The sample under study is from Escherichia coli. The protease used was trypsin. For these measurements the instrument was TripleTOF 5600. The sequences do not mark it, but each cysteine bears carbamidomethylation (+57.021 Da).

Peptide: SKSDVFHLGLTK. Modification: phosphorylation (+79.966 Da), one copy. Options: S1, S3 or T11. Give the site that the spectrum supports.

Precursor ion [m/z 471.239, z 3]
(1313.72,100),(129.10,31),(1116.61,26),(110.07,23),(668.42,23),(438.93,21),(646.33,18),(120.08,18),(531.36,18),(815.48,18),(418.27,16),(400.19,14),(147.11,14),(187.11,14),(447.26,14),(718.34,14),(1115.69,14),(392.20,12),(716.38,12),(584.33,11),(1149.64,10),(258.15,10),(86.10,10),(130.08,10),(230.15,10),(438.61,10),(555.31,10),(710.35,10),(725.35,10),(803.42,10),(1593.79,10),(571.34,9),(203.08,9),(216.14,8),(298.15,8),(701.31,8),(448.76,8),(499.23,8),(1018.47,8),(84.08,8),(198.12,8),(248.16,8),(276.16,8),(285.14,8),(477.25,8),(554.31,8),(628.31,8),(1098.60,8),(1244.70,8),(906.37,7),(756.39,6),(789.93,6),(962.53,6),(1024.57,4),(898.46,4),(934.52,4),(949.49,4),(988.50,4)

The site is S1: S(+79.97)KSDVFHLGLTK. Evidence: y10 at 1116.61 and y11 at 1244.70. Fits S1. Does not fit S3. With the modification on S1 there is a fit to y5 at 531.36, y6 at 668.42 and y10 at 1116.61; with it on T11 there is not.

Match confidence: probable
Alternative assignments: SKS(+79.97)DVFHLGLTK (outside chance)
Fragment assignments, assuming the first: immonium K-NH3 84.08, immonium L/I 86.10, immonium H 110.07, immonium F 120.08, y1-H2O 129.10, y1-NH3 130.08, y1 147.11, b2-H3PO4 198.12, y2-H2O 230.15, y2 248.16, b7-H3PO4++ 392.20, b4-H3PO4 400.19, y4 418.27, b9-H3PO4++ 477.25, internal DVFH 499.23, y5 531.36, b6-H3PO4 646.33, y6 668.42, y7 815.48, y10-H2O 1098.60, y10 1116.61, y11 1244.70